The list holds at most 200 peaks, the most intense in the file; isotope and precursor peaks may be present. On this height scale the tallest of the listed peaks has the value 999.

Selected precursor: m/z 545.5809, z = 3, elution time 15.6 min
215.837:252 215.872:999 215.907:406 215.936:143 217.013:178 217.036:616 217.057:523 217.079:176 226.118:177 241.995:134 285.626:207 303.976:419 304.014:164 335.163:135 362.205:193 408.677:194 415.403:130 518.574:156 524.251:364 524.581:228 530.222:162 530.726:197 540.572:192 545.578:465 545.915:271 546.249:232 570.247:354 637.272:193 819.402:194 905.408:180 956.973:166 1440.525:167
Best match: M[+15.9949]REHVM[+15.9949]NEVDTNK [90%]
Modified residues: oxidation on M1 and oxidation on M6
Elemental formula: C64H107N21O25S2
Matched intensity: 35%
Residues the ladder does not order: M1-H4, N7-E8, V9-D10, T11-K13
Ion assignments: [(285.626, "b4 2+"), (335.163, "b5 2+"), (362.205, "y3"), (408.677, "b6 2+"), (524.251, "y9-H2O 2+"), (530.222, "b8 2+"), (530.726, "b8 2+ isotope"), (545.578, "parent 3+"), (545.915, "parent 3+ isotope"), (546.249, "parent 3+ 2nd isotope"), (570.247, "b4"), (637.272, "b10 2+")]

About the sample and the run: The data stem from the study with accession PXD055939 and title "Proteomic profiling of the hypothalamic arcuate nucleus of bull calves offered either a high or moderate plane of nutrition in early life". organism=Bos taurus. Sample conditions: material: hypothalamic arcuate nucleus. For digestion, trypsin was used. Mass spectrometer Q Exactive HF, fragmentation HCD.